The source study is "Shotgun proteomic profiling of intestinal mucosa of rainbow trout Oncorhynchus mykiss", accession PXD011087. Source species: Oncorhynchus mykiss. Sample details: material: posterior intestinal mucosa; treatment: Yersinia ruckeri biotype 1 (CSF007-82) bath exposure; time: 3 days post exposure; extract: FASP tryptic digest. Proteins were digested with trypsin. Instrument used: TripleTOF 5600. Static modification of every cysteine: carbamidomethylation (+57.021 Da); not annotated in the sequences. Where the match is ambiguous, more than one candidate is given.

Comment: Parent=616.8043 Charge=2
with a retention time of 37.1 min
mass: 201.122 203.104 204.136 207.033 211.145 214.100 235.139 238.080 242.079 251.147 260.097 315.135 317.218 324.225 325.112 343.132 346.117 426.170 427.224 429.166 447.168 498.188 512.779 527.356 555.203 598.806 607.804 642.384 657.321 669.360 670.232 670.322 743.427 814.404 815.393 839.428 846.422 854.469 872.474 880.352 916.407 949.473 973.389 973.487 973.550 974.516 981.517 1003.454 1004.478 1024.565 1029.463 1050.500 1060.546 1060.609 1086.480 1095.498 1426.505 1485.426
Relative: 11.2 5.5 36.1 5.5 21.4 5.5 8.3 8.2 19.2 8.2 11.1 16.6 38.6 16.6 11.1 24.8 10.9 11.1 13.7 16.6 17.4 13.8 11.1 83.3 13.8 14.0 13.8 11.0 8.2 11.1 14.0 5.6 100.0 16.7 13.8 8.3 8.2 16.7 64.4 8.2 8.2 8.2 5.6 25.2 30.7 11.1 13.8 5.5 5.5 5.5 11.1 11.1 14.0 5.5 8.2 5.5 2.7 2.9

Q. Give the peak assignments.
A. 204.14 -> y2, 317.22 -> y3, 527.36 -> y5, 642.38 -> y6, 743.43 -> y7, 872.47 -> y8, 1060.55 -> y10, 916.41 -> b9, 1029.46 -> b10, 1086.48 -> b11, 854.47 -> y8-18, 242.08 -> b3-18, 607.80 -> prec-18^2+, 211.15 -> int(PL)

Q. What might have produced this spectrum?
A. DGSTETDPLIGK
Probability: 99%
Could also be: none

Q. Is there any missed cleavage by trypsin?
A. Zero.

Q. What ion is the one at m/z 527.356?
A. The signal at m/z 527.356 is annotated y5: the last 5 residues (PLIGK), charge 1+.

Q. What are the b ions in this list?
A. b9, b10 and b11.

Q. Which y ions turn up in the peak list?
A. y2, y3, y5, y6, y7, y8 and y10.